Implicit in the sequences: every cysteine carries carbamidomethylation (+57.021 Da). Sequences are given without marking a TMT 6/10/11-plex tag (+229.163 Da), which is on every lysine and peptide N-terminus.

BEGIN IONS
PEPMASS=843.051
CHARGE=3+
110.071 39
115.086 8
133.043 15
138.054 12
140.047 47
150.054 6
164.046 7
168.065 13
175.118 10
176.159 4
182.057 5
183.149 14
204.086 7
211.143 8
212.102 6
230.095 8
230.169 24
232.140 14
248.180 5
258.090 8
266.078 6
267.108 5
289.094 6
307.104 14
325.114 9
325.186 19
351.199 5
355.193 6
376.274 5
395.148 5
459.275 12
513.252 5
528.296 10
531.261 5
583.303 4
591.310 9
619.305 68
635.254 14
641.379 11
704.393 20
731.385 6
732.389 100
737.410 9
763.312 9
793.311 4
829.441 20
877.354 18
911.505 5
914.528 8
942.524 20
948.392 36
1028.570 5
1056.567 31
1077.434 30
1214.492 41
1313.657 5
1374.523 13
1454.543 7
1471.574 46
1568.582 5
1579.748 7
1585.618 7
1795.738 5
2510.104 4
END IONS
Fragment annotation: {"y(1)+": 175.118, "y(2)+": 232.140, "y(6)+": 635.254, "y(7)+": 763.312, "y(8)+": 877.354, "y(9)+": 948.392, "y(10)+": 1077.434, "y(11)+": 1214.492, "y(12)+": 1374.523, "y(13)+": 1471.574, "y(14)+": 1585.618, "y(14)++": 793.311, "y(16)+": 1795.738, "b(3)+": 459.275, "b(4)+": 619.305, "b(5)+": 732.389, "b(6)+": 829.441, "b(7)+": 942.524, "b(8)+": 1056.567, "b(10)+": 1313.657, "b(12)+": 1579.748, "y(13)-NH3+": 1454.543, "y(14)-NH3+": 1568.582, "a(4)+": 591.310, "a(5)+": 704.393, "a(7)+": 914.528, "a(8)+": 1028.570, "int(LP-CO)": 183.149, "int(LP)": 211.143, "int(NP)": 212.102, "int(PC-CO)": 230.095, "int(PC)": 258.090, "int(HE)": 267.108, "int(PIN)": 325.186, "int(PCH)": 395.148, "imm(H)": 110.071, "imm(C(cam))": 133.043, "tag ion": 230.169}
Peptide: GTACLPINPCHEANQGGCEGR [near certain, 99%]
Chemical formula: C98[13C]4H164N33[15N]O35S3 | Matched intensity: 76% | Cleavages seen: 15 of 20 | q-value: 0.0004 | Observed mass: 2526.131 Da | Residues whose order the peaks leave open: G1-A3, G16-E19

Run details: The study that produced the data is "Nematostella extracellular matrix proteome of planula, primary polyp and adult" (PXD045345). Biological source: Nematostella vectensis. The sample: material: decellularized mesoglea (extracellular matrix). The protease used was trypsin. Note that the instrument was Q Exactive.